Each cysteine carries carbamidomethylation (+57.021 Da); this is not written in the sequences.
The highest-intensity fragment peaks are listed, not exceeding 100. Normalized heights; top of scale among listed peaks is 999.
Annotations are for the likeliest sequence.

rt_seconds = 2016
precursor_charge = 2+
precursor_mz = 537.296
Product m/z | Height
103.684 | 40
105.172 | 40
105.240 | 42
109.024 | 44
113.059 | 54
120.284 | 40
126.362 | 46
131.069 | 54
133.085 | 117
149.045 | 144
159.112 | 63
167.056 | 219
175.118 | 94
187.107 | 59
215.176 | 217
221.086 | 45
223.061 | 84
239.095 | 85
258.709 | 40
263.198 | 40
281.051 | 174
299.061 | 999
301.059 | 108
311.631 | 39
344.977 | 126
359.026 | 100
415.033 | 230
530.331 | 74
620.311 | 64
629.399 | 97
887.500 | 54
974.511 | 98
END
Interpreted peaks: 175.118 is y1 +R, 530.331 is y4 +LLE, 629.399 is y5 +V, 887.500 is y7 +EE, 974.511 is y8 +S, 187.107 is b2 +VS, 159.112 is a2
Top candidate: VSEEVLLER
Assignment confidence: 90%
Next best: none in contention
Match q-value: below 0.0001
Species: Mycobacterium tuberculosis
Residues whose order the peaks leave open: L6-E8

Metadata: Sampled organism(s): Mycobacterium tuberculosis. Conditions of this sample: material: cells; medium: Middlebrook 7H9 with OADC; extract: whole-cell lysate, in-gel trypsin digest. Digest: trypsin. These spectra were measured on Q Exactive.